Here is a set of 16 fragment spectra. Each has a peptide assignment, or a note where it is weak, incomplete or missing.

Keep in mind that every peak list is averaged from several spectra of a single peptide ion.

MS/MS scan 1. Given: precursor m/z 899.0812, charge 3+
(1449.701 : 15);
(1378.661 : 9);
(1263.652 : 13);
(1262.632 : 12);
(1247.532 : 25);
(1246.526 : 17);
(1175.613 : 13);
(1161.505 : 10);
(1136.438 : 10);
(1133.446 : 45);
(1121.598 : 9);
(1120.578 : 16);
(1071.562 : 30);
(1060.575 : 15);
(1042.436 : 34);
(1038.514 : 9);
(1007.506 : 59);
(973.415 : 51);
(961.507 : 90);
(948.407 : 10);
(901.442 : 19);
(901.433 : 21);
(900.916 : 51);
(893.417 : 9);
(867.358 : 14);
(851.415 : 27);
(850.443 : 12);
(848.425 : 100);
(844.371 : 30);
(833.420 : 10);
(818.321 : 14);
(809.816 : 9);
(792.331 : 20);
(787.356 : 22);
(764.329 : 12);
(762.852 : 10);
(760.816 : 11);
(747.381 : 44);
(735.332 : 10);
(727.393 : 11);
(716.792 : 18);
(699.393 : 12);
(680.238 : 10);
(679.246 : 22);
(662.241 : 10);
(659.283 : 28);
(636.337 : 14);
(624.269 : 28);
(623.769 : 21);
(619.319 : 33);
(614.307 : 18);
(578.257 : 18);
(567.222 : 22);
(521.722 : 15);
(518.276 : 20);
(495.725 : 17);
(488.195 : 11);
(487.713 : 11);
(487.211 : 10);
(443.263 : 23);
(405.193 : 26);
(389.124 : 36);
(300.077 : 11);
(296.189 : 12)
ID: VPVFN(deam)GGDGEC(cam)IADSDVITQ(deam)TIEEK
How sure: probable
Other candidates: none found
Modified residues: deamidation on N5, carbamidomethylation on C11 and deamidation on Q20 | Bond coverage: 11 of 24
Labelled peaks: b3 at 296.19; int(ADSD) at 389.12; y3 at 405.19; b4 at 443.26; y4 at 518.28; y5 at 619.32; b8 at 787.36; b9 at 844.37; prec-NH3+++ at 893.42; b10 at 973.42; b11 at 1133.45; b12 at 1246.53; b12 isotope at 1247.53; y12 at 1378.66; y13 at 1449.70

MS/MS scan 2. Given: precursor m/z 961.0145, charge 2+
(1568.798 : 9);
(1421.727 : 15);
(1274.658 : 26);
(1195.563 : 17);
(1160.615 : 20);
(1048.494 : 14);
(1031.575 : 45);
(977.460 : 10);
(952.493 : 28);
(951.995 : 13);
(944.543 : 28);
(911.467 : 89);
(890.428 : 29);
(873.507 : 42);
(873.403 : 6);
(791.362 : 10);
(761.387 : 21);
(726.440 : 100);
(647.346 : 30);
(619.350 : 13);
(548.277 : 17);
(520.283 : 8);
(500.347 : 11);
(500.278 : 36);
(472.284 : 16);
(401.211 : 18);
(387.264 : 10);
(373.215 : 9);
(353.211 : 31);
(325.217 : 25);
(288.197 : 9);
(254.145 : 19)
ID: VPGVFFNESAFPELVLR
How sure: secure
Other candidates: none found
Modified residues: none | Bond coverage: 13 of 16
Labelled peaks: b3 at 254.15; y2 at 288.20; a4 at 325.22; b4 at 353.21; y3 at 387.26; int(PGVF) at 401.21; a5 at 472.28; b5 at 500.28; y4 at 500.35; int(PGVFF) at 548.28; a6 at 619.35; b6 at 647.35; y6 at 726.44; b7 at 761.39; b8-NH3 at 873.40; y7 at 873.51; b8 at 890.43; y16++ at 911.47; y8 at 944.54; prec-H2O++ at 952.00; prec-NH3++ at 952.49; b9 at 977.46; y9 at 1031.58; b10 at 1048.49; y10 at 1160.62; b11 at 1195.56; y11 at 1274.66; y12 at 1421.73; y13 at 1568.80

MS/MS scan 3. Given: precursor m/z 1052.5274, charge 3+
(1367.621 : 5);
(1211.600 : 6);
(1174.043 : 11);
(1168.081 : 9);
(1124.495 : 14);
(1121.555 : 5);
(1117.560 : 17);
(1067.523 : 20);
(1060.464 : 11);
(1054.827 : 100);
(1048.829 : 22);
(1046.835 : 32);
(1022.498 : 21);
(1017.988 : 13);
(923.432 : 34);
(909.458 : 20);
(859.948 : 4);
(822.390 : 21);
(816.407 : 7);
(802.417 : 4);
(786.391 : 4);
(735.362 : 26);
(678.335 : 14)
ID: VEGEQGAAIHVVLLDANTGC(cam)VVTSGPESFAK
How sure: uncertain
Other candidates: none found
Labelled peaks: y6 at 678.34; y7 at 735.36; y8 at 822.39; b18++ at 909.46; y9 at 923.43; b20++ at 1017.99; y10 at 1022.50; prec-NH3+++ at 1046.84; b21++ at 1067.52; y11 at 1121.56

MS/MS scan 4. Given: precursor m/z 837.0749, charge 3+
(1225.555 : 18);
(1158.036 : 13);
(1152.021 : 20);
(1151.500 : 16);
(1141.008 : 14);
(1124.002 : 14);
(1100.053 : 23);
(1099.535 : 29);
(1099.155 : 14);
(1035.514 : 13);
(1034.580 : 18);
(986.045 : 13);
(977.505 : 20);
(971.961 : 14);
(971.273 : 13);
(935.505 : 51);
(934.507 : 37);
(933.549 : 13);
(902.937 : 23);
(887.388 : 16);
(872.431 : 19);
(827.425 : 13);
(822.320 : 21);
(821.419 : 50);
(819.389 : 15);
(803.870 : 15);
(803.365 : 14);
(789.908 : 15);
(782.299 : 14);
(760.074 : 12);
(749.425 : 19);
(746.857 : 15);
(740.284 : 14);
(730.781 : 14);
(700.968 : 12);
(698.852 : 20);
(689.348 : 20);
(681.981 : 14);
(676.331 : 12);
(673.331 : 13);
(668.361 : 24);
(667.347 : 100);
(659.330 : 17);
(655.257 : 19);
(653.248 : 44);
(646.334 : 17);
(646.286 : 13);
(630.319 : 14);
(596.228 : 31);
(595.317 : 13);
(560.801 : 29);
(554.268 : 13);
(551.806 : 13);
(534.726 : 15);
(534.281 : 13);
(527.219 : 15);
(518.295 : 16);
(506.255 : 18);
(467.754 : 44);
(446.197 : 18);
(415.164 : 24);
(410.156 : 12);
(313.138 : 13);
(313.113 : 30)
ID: VHSMVLPGLVSSTSINFSGPGEMY
How sure: probable
Other candidates: none found
Modified residues: none | Bond coverage: 9 of 23
Labelled peaks: y2 at 313.11; int(PGEM) at 415.16; b9++ at 467.75; b11-H2O++ at 551.81; b5 at 554.27; b11++ at 560.80; b12-H2O++ at 595.32; y5 at 596.23; y6 at 653.25; b6 at 667.35; b6 isotope at 668.36; b14-H2O++ at 689.35; y7 at 740.28; b8 at 821.42; b9 at 934.51

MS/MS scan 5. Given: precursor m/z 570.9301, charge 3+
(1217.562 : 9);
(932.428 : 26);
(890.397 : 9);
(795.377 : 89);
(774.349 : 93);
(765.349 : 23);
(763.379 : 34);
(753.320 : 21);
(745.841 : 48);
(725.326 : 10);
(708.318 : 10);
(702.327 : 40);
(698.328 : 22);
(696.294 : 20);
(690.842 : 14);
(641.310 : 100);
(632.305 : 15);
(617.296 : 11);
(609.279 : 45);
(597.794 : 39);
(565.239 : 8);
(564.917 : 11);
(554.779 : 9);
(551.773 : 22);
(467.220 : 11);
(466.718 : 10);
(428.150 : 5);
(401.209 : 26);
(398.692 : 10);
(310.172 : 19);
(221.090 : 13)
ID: YGSWDGLHPTESAYK
How sure: secure
Other candidates: none found
Modified residues: none | Bond coverage: 9 of 14
Labelled peaks: b2 at 221.09; y2 at 310.17; y8++ at 466.72; y8++ isotope at 467.22; y10++ at 551.77; prec-H2O+++ at 564.92; prec-NH3+++ at 565.24; y11++ at 609.28; y6 at 698.33; y12++ at 702.33; y13++ at 745.84; y14-H2O++ at 765.35; y14++ at 774.35; y7 at 795.38; y8 at 932.43; y11 at 1217.56

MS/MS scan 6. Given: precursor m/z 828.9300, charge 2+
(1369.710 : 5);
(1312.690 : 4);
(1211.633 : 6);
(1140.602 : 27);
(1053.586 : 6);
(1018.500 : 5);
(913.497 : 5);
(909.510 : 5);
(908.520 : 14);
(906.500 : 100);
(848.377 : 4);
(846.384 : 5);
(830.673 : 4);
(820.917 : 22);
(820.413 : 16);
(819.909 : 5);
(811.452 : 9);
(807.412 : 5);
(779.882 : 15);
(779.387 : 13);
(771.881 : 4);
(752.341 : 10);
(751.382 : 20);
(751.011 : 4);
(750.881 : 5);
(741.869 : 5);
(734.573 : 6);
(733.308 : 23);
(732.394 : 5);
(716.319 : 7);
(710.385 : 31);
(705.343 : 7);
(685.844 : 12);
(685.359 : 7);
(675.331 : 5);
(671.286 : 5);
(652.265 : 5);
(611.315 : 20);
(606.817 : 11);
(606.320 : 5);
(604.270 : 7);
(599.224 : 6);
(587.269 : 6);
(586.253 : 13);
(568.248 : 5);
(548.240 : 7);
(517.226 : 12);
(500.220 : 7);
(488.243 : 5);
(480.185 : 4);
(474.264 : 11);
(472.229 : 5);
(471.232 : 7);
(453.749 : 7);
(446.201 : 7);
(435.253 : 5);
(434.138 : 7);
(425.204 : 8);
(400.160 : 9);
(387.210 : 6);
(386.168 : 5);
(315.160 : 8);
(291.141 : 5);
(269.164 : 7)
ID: VGMGTASFPVVHEAVR
How sure: secure
Other candidates: none found
Modified residues: none | Bond coverage: 13 of 15
Labelled peaks: b5 at 446.20; y8++ at 453.75; y4 at 474.26; b6 at 517.23; b7-H2O at 586.25; b7 at 604.27; y11++ at 606.32; y5 at 611.32; y13++ at 685.36; y6 at 710.39; b8-H2O at 733.31; b15++ at 741.87; y14++ at 750.88; y15++ at 779.39; y15++ isotope at 779.88; prec-H2O++ at 819.91; prec-NH3++ at 820.41; prec-NH3++ isotope at 820.92; b9 at 848.38; y8 at 906.50; y9 at 1053.59; y10 at 1140.60; y11 at 1211.63; y12 at 1312.69; y13 at 1369.71

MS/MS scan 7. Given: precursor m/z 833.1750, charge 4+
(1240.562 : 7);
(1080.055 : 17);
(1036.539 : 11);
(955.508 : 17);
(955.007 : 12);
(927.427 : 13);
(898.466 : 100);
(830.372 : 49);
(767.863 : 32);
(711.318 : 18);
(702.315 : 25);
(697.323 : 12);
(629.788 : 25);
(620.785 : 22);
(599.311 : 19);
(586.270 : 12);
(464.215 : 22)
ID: YGPFHDLPPFSYLPVIVHFENNNPFAVAK
How sure: uncertain
Other candidates: none found
Labelled peaks: b8++ at 464.22; b10++ at 586.27; y16+++ at 599.31; b11-H2O++ at 620.79; b11++ at 629.79; b12-H2O++ at 702.32; b12++ at 711.32; b13++ at 767.86; b7 at 830.37; y16++ at 898.47; b8 at 927.43; y17++ at 955.01; y17++ isotope at 955.51; y18++ at 1036.54; y19++ at 1080.06; b11-H2O at 1240.56

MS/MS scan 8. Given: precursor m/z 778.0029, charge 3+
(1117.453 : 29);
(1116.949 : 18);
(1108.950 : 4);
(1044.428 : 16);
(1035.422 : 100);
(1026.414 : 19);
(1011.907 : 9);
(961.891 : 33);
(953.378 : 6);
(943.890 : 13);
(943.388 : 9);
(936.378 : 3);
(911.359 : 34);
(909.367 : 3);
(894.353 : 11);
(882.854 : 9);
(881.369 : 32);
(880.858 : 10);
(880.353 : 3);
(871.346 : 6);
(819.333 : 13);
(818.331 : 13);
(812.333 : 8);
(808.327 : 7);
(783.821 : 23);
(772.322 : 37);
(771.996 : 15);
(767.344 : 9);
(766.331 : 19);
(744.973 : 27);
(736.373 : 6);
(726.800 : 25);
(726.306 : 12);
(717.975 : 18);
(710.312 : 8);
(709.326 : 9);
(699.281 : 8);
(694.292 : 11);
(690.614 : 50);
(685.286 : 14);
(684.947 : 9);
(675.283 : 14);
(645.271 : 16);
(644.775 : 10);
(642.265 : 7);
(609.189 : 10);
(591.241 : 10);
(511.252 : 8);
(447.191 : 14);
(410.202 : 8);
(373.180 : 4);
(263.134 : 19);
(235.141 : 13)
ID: VYFTGEHTSEHYN(deam)GYVHGAY
How sure: secure
Other candidates: none found
Modified residues: deamidation on N13 | Bond coverage: 14 of 19
Labelled peaks: a2 at 235.14; b2 at 263.13; b3 at 410.20; y4 at 447.19; b4 at 511.25; y10++ at 591.24; b11++ at 644.78; y18+++ at 690.61; y12++ at 699.28; y6 at 709.33; b12++ at 726.31; y19+++ at 744.97; y7 at 766.33; y7 isotope at 767.34; prec-H2O+++ at 772.00; prec-NH3+++ at 772.32; b13++ at 783.82; b14++ at 812.33; y14++ at 818.33; y8 at 881.37; y15++ at 882.85; y16++ at 911.36; b16++ at 943.39; b16++ isotope at 943.89; y17-NH3++ at 953.38; y17++ at 961.89; b17++ at 1011.91; y18-H2O++ at 1026.41; y18++ at 1035.42; y9 at 1044.43; y19++ at 1116.95; y19++ isotope at 1117.45

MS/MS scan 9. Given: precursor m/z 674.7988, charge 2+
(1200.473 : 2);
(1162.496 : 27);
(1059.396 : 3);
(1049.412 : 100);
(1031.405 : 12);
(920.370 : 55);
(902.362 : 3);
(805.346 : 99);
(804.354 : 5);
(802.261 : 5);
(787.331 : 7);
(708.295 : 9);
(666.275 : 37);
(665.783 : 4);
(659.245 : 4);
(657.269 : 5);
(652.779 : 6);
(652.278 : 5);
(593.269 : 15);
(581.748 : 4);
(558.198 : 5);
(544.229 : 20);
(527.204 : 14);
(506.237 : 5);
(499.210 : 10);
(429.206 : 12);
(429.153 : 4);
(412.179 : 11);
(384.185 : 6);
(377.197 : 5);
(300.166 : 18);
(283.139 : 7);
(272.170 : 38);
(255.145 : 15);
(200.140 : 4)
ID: WLEDPDSEETK
How sure: secure
Other candidates: none found
Modified residues: none | Bond coverage: 8 of 10
Labelled peaks: a2 at 272.17; b2 at 300.17; y3 at 377.20; int(PDSE) at 429.15; b3 at 429.21; y4 at 506.24; b4 at 544.23; int(PDSEE) at 558.20; y10++ at 581.75; y5 at 593.27; int(PDSEET) at 659.25; prec-H2O++ at 665.78; prec-NH3++ at 666.28; y6 at 708.30; y7-H2O at 787.33; y7 at 805.35; y8-H2O at 902.36; y8 at 920.37; y9-H2O at 1031.41; y9 at 1049.41; y10 at 1162.50

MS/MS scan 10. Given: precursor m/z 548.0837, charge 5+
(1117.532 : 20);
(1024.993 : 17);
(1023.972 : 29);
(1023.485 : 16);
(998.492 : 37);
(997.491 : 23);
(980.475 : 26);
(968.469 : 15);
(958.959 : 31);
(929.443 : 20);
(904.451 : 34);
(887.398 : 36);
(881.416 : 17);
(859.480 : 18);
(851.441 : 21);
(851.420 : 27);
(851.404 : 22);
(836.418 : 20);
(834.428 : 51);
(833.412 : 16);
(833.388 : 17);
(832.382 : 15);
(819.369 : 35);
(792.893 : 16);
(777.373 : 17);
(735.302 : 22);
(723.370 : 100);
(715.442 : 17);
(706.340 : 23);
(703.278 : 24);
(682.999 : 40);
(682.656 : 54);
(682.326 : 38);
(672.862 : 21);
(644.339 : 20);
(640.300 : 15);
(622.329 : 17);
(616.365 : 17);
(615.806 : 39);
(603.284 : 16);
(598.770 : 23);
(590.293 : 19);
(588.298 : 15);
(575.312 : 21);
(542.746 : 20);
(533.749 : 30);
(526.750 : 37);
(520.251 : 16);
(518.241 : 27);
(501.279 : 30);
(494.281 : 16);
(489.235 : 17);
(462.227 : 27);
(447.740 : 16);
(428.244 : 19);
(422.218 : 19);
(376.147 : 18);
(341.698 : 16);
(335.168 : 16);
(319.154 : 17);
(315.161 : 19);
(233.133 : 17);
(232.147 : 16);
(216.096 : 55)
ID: VISGAFVQQYYHILHEQPDQVHK
How sure: probable
Other candidates: none found
Modified residues: none | Bond coverage: 7 of 22
Labelled peaks: int(SGA) at 216.10; b5 at 428.24; int(HILH) at 501.28; b6 at 575.31; y10++ at 615.81; y6-NH3 at 706.34; y6 at 723.37; y7-H2O at 833.41; y7 at 851.44; y15-H2O++ at 958.96; y8 at 980.48; b17-H2O++ at 998.49; y16-NH3++ at 1023.49; y16-NH3++ isotope at 1023.97; y9 at 1117.53

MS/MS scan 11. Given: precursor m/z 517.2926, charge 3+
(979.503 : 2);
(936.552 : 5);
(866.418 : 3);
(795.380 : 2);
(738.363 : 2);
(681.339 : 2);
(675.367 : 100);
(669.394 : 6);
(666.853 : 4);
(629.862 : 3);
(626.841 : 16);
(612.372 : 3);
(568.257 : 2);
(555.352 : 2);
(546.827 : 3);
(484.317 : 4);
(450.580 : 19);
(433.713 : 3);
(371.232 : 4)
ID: TVPC(cam)RPGLGGAIVPR
How sure: secure
Other candidates: none found
Modified residues: carbamidomethylation on C4 | Bond coverage: 9 of 14
Labelled peaks: y3 at 371.23; y13+++ at 450.58; y4 at 484.32; y11++ at 546.83; y5 at 555.35; int(PC(cam)RPG) at 568.26; y6 at 612.37; y12++ at 626.84; y13-NH3++ at 666.85; y7 at 669.39; y13++ at 675.37; int(PC(cam)RPGL) at 681.34; y10 at 936.55

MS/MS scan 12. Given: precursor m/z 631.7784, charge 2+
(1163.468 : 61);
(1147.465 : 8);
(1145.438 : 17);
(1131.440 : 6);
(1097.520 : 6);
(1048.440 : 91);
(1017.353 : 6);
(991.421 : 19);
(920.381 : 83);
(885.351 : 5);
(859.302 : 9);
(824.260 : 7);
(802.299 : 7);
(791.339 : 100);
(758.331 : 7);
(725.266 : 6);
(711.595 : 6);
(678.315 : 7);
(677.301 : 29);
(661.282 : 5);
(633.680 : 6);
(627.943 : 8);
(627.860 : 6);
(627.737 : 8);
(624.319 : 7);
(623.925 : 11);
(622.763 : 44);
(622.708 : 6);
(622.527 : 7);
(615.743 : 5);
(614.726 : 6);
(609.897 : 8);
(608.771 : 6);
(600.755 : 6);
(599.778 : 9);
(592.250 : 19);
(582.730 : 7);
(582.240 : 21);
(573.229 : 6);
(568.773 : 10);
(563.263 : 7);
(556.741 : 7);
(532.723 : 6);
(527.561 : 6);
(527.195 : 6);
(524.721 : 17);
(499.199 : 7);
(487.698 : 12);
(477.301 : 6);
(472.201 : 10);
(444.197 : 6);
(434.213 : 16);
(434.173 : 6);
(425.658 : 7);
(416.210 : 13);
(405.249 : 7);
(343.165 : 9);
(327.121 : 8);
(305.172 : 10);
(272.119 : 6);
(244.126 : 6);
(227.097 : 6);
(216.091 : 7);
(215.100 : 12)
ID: VDGAENNEEGTK
How sure: secure
Other candidates: none found
Modified residues: none | Bond coverage: 9 of 11
Labelled peaks: b2 at 215.10; a3 at 244.13; b3 at 272.12; y3 at 305.17; b4 at 343.17; y4-H2O at 416.21; y4 at 434.21; a5 at 444.20; b5 at 472.20; y9-NH3++ at 487.70; y10++ at 524.72; y5 at 563.26; y11-H2O++ at 573.23; y11++ at 582.24; prec-H2O++ at 622.76; y6 at 677.30; y6 isotope at 678.32; y7 at 791.34; y8 at 920.38; y9 at 991.42; y10 at 1048.44; y11-H2O at 1145.44; y11 at 1163.47

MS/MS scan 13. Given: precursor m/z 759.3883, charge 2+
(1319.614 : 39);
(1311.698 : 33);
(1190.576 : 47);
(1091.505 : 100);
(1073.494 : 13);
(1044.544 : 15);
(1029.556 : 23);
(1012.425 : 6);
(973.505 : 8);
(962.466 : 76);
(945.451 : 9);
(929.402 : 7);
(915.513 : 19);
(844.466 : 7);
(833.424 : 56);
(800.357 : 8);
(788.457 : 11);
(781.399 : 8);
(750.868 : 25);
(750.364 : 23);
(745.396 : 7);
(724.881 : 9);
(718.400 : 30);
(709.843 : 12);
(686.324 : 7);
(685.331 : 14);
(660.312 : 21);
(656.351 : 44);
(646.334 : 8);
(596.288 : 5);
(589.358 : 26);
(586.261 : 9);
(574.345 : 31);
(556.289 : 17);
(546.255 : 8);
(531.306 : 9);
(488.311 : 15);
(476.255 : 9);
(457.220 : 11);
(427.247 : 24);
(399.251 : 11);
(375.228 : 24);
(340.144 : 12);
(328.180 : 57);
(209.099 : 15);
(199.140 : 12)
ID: VVEVEEDETILSR
How sure: secure
Other candidates: none found
Modified residues: none | Bond coverage: 10 of 12
Labelled peaks: b2 at 199.14; b3 at 328.18; y3 at 375.23; a4 at 399.25; b4 at 427.25; int(VEVE) at 457.22; y4 at 488.31; y9++ at 546.26; b5 at 556.29; y5 at 589.36; y11++ at 660.31; b6 at 685.33; b6 isotope at 686.32; y12++ at 709.84; y6 at 718.40; prec-H2O++ at 750.36; prec-NH3++ at 750.87; b7 at 800.36; y7 at 833.42; b8 at 929.40; y8 at 962.47; b9-H2O at 1012.43; y9-H2O at 1073.49; y9 at 1091.51; y10 at 1190.58; y11 at 1319.61

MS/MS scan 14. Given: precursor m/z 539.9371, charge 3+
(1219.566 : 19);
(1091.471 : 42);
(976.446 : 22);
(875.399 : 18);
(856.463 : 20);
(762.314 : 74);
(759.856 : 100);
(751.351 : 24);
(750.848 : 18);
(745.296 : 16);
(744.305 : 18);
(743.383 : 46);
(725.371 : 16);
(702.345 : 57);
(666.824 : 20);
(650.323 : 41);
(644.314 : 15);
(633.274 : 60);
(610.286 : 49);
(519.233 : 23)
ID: VDAIKDTLENDEQK
How sure: secure
Other candidates: none found
Modified residues: none | Bond coverage: 10 of 13
Labelled peaks: y4 at 519.23; y10++ at 610.29; y5 at 633.27; y11++ at 666.82; y12++ at 702.35; b7-H2O at 725.37; b7 at 743.38; y6-H2O at 744.31; y6-NH3 at 745.30; y13-H2O++ at 750.85; y13-NH3++ at 751.35; y13++ at 759.86; y6 at 762.31; b8 at 856.46; y7 at 875.40; y8 at 976.45; y9 at 1091.47; y10 at 1219.57

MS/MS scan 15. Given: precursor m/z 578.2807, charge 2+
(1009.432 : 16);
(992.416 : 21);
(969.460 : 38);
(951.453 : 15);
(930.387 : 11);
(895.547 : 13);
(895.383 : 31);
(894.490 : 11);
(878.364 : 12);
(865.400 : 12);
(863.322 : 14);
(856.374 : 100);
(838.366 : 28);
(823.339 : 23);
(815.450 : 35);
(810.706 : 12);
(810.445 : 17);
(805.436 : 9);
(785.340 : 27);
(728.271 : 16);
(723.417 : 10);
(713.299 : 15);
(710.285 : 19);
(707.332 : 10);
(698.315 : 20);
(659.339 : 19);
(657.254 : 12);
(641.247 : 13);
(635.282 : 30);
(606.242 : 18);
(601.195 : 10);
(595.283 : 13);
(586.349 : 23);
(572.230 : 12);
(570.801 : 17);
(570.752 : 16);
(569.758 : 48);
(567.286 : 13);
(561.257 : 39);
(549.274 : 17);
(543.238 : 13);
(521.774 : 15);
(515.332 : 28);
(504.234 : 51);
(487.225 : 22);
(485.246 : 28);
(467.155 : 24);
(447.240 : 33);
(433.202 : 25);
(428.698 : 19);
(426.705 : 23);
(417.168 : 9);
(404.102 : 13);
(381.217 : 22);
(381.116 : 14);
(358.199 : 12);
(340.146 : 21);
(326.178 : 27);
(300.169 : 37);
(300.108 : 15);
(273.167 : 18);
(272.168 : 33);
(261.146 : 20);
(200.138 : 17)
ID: WLASHGAGDGGK
How sure: secure
Other candidates: none found
Modified residues: none | Bond coverage: 9 of 11
Labelled peaks: y3 at 261.15; a2 at 272.17; b2 at 300.17; y10++ at 428.70; y5 at 433.20; y11++ at 485.25; y6-NH3 at 487.23; y6 at 504.23; y7-H2O at 543.24; y7 at 561.26; prec-NH3++ at 569.76; b5 at 595.28; y8 at 698.32; y9 at 785.34; y10-H2O at 838.37; y10 at 856.37; b9 at 895.38; y11-H2O at 951.45; y11 at 969.46; b11 at 1009.43

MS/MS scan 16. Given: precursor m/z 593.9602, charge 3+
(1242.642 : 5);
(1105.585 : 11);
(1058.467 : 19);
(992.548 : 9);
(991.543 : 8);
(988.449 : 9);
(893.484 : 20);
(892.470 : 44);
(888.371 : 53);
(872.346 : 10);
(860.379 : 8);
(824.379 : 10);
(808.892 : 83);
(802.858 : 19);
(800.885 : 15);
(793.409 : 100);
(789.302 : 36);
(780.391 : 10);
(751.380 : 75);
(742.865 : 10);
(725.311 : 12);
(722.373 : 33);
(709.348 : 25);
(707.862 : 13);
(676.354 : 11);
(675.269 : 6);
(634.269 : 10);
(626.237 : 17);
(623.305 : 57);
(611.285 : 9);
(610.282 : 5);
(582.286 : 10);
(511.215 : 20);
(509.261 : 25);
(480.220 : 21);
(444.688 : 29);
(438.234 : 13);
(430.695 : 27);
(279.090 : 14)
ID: YDSTAHNVVAVNAAGYK
How sure: secure
Other candidates: none found
Modified residues: none | Bond coverage: 12 of 16
Labelled peaks: b2 at 279.09; y4 at 438.23; b8++ at 444.69; y5 at 509.26; y6 at 623.31; b6 at 675.27; y14++ at 707.86; y7 at 722.37; y15-NH3++ at 742.87; y15++ at 751.38; b7 at 789.30; y8 at 793.41; y16++ at 808.89; a8 at 860.38; b8 at 888.37; y9 at 892.47; y9 isotope at 893.48; y10 at 991.54; y10 isotope at 992.55; b10 at 1058.47; y11 at 1105.59; y12 at 1242.64

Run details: Species sampled: Zea mays. How were the ions fragmented? By CID.